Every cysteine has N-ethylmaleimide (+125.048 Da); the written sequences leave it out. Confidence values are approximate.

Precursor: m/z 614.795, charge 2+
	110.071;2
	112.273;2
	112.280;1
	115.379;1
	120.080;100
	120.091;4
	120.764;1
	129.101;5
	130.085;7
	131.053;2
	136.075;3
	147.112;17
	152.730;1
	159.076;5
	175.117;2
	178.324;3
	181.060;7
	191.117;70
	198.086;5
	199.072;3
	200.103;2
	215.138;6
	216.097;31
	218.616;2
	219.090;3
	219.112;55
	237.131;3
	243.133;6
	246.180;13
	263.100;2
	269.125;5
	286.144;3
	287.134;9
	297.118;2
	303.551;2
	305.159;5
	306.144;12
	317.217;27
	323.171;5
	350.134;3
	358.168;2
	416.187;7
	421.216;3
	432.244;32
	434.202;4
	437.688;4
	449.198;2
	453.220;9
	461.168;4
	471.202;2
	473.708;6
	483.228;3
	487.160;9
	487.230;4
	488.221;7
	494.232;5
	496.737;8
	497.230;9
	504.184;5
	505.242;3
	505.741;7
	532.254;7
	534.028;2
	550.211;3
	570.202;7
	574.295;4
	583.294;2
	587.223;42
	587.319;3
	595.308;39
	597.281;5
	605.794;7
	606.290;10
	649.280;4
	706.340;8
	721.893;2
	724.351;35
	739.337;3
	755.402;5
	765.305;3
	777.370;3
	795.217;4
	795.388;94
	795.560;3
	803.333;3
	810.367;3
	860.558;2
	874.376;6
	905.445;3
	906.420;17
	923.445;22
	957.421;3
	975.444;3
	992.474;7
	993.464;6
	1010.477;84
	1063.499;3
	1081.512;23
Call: FASQAEYDAVK, probability 99%
Modified residues: none
Molecular formula: C55H81N13O19
Calculated mass: 1227.5772 Da
Cleavages seen: 10 of 10
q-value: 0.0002
Residues whose order the peaks leave open: none
Assigned peaks:
120.080 → Imm-F
129.101 → y1-18
130.085 → y1-17
136.075 → Imm-Y
147.112 → y1
159.076 → int. AS
191.117 → a2
198.086 → int. SQ-18
200.103 → int. QA
216.097 → int. SQ
219.112 → b2
246.180 → y2
269.125 → int. ASQ-18
287.134 → int. ASQ
306.144 → b3
317.217 → y3
350.134 → int. YDA
416.187 → b4-18
432.244 → y4
434.202 → b4
449.198 → int. YDAV
453.220 → y8-18(2+)
487.230 → b5-18
496.737 → y9-18(2+)
497.230 → y9-17(2+)
505.242 → b5
505.741 → y9(2+)
532.254 → y10-18(2+)
595.308 → y5
605.794 → prec-18(2+)
606.290 → prec-18(2+) M+1
706.340 → y6-18
724.351 → y6
777.370 → y7-18
795.388 → y7
906.420 → y8-17
923.445 → y8
992.474 → y9-18
1010.477 → y9
1063.499 → y10-18
1081.512 → y10

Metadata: The study covers Yarrowia lipolytica and Rhodotorula toruloides. Sample conditions: strain: IFO0880; material: cells; method: label-free data-dependent acquisition, Orbitrap Fusion Lumos. Proteolytic enzyme: trypsin. Fragmented by HCD.